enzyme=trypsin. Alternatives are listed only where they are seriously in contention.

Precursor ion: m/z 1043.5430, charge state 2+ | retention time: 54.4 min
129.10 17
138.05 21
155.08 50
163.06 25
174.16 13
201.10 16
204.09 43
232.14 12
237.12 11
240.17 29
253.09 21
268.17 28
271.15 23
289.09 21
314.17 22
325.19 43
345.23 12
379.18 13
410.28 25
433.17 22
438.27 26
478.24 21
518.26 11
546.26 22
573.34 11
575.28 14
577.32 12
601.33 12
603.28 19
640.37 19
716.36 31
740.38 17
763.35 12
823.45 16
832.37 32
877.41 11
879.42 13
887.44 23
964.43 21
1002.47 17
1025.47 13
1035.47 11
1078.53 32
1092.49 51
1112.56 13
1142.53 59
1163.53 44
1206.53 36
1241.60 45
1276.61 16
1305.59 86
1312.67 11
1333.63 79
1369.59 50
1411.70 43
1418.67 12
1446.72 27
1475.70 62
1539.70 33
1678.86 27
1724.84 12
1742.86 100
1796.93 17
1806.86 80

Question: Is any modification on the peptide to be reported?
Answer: Nope.

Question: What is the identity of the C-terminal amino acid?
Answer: Residue: lysine (K).

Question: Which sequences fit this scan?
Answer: AELVNLIGLAGASNSTGDQQK [confident]

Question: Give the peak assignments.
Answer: 518.26 = y4, 575.28 = y5, 763.35 = y7, 877.41 = y8, 964.43 = y9, 1035.47 = y10, 1092.49 = y11, 1163.53 = y12, 1276.61 = y13, 1333.63 = y14, 1446.72 = y15, 314.17 = b3, 640.37 = b6, 129.10 = y1-18

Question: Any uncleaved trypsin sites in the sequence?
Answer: No.